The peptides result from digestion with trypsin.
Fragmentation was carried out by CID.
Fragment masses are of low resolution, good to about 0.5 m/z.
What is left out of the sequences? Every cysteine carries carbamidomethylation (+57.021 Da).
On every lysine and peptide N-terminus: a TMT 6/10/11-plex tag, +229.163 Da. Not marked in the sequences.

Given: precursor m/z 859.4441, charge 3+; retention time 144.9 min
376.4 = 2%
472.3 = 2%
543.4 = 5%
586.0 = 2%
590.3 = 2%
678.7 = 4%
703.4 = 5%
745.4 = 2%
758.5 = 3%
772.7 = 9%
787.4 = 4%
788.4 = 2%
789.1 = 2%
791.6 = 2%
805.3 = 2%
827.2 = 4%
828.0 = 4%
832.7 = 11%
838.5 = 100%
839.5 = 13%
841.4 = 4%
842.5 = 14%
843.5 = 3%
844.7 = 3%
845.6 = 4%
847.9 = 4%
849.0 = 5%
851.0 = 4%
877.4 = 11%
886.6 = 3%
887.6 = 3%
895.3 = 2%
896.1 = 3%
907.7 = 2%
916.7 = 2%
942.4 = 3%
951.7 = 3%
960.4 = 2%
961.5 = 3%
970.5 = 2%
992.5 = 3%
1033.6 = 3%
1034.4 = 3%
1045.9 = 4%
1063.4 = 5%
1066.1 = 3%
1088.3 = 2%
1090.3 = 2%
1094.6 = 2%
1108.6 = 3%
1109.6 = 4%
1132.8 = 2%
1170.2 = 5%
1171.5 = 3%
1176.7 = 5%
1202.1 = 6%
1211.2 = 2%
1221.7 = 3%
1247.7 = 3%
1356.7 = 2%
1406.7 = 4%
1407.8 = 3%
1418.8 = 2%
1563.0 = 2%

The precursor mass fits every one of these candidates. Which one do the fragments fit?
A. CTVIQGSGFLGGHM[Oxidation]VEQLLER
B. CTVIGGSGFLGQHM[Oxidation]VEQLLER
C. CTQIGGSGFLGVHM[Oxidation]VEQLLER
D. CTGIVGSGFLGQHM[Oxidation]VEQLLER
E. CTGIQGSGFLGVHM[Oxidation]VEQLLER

(B)

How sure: 99%
Assignments: y6 (787.4); y8 (1033.6); b3 (590.3); b4 (703.4); b8 (961.5); b9 (1108.6); b10 (1221.7); b12 (1406.7); b13²⁺ (772.7); b15²⁺ (895.3); y14-H2O²⁺ (828.0); y6+i (788.4); b12+i (1407.8)